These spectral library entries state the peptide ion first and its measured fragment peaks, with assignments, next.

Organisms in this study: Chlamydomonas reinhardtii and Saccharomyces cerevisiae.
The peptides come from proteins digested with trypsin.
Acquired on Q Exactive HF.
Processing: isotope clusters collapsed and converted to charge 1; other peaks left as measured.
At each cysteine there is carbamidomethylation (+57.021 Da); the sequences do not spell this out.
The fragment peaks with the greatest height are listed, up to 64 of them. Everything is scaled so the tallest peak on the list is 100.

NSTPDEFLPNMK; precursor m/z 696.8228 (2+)
101.0710[8]
102.0551[12] = imm(E)
103.0212[11]
103.0395[14]
110.0714[9]
118.9983[9]
119.0501[17]
120.0812[31] = imm(F)
129.1025[61] = y1-18
130.0869[20] = y1-17
134.9931[19]
136.0759[30]
143.1184[8]
147.0792[8]
147.1130[39] = y1
160.0431[7]
163.0872[8]
173.0566[7]
173.1287[8]
174.0878[9] = a2
175.1195[38]
178.0532[19]
184.0731[10] = b2-18
185.0932[7]
185.1660[10]
187.1446[15]
191.0822[12]
191.1078[24]
201.1236[15]
202.0827[37] = b2
204.1347[10]
210.0256[26]
212.1036[13]
213.0881[14]
213.1606[9]
215.1397[10]
216.0987[8]
226.0828[7]
244.0932[7]
244.1661[9]
249.1245[7]
277.1178[12]
278.1535[7] = y2
280.1904[19]
285.1191[13] = b3-18
342.1327[18] = internal-PDE
365.1468[8]
485.2861[24]
489.2514[100] = y4
495.2572[7]
566.2926[8]
602.3290[11] = y5
654.3419[7]
680.3216[9]
689.3704[8]
749.3979[7] = y6
776.4064[22]
847.4474[17]
871.4525[14]
878.4398[13] = y7
898.5161[10]
993.4700[19] = y8
1090.5266[75] = y9
1348.6647[19]
Reliability: 0.90

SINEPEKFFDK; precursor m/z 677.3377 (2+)
101.0713[9]
102.0555[13] = imm(E)
103.0216[19]
103.0395[42]
110.0718[10]
117.0551[9]
118.9987[14]
120.0811[35] = imm(F)
121.0319[10]
129.0550[12]
129.1024[59] = y1-18
130.0869[30] = y1-17
134.9935[30]
135.0476[12]
136.0757[31]
147.1131[34] = y1
153.0047[11]
157.1344[12]
160.0435[10]
173.1288[100] = a2
175.1195[40]
176.0210[10]
178.0532[53]
185.1293[9]
185.1658[9]
197.1302[10]
201.1237[39] = b2
205.0356[10]
205.0829[9]
210.0255[50]
212.0414[9]
215.1402[13]
216.0992[15]
225.0919[13]
225.1247[8]
226.0829[15]
228.1356[10]
233.1645[8]
244.0937[15]
262.1412[9] = y2
315.1678[18] = b3
355.1981[9] = internal-PEK
409.2106[8] = y3
468.2516[8]
483.2677[9]
485.2839[58]
505.2399[8]
556.2783[13] = y4
577.2745[10] = y9^2
592.2651[14]
634.3671[12]
684.3710[9] = y5
689.3736[28]
744.3907[10]
757.4802[9]
764.3734[9]
776.4034[27]
834.3964[15]
847.4413[15]
910.4659[58] = y7
1074.5314[8] = b9-18
1153.5496[15] = y9
1195.5116[17]
1221.4781[32]
Reliability: 0.99